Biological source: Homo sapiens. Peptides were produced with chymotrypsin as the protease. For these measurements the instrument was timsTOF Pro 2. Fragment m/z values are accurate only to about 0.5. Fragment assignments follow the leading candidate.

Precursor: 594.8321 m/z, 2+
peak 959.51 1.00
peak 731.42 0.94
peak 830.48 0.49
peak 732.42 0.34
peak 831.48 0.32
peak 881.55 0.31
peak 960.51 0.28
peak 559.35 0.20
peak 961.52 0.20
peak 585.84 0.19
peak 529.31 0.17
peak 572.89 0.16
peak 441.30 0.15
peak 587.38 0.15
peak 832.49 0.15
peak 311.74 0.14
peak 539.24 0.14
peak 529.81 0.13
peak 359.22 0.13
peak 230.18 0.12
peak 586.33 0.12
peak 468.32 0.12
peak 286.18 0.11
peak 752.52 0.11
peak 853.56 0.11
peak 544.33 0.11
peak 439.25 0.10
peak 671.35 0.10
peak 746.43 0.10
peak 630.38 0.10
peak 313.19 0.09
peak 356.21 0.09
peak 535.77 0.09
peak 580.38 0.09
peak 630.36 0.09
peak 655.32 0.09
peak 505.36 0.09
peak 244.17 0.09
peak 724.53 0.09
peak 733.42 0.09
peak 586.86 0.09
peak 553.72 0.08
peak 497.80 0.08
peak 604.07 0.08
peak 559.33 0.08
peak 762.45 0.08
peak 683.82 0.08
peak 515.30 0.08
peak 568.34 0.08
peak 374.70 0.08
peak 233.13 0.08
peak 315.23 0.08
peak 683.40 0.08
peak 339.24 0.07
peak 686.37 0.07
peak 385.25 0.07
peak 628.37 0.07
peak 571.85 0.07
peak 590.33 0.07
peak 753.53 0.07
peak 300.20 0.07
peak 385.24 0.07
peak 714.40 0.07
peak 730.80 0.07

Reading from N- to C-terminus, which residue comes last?
Leucine or isoleucine, i.e. L/I.

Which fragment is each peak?
230.18 -> b(2) | 315.23 -> y(3)-NH3 | 359.22 -> b(3) | 441.30 -> b(4)-NH3 | 544.33 -> y(10)^2 | 559.33 -> y(5) or b(5) | 585.84 -> parent-H2O^2 | 630.36 -> y(6) or b(6) | 683.40 -> b(7)-H2O | 714.40 -> y(7)-NH3 | 731.42 -> y(7) | 732.42 -> y(7) iso1 | 830.48 -> y(8) | 831.48 -> y(8) iso1 | 959.51 -> y(9) | 960.51 -> y(9) iso1

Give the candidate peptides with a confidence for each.
1) TKEVTAAREAL (0.99)

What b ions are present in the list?
b2 and b3.